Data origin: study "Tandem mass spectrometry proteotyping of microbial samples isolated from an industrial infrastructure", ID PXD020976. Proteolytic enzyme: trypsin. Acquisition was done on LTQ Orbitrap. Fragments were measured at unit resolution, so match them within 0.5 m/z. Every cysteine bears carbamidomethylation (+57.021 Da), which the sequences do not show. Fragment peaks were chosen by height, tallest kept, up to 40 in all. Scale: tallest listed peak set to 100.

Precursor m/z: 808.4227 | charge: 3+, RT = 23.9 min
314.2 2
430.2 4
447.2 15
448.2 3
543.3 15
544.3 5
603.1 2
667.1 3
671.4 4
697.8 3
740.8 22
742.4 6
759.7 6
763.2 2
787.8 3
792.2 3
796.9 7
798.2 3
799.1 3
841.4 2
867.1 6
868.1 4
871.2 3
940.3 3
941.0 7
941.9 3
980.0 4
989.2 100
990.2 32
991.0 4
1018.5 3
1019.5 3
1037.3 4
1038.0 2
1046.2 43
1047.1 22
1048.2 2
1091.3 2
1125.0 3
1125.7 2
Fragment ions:
y5: 543.3
y6: 671.4
y7: 742.4
y9: 1018.5
y13(2+): 787.8
y15(2+): 867.1
y16(2+): 940.3
y17(2+): 989.2
y18(2+): 1046.2
y19(3+): 740.8
b4: 447.2
b7: 792.2
b14(2+): 841.4
b20(2+): 1125.0
b4-17: 430.2
b4 M+1: 448.2
Putative peptide: FGKNPFTGLEQWFEAKPATVR
Match confidence: 99%
Alternatives: none found
Elemental formula: C114H167N29O30; Error: +1.2 ppm; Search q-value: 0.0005; Neutral mass: 2422.246 Da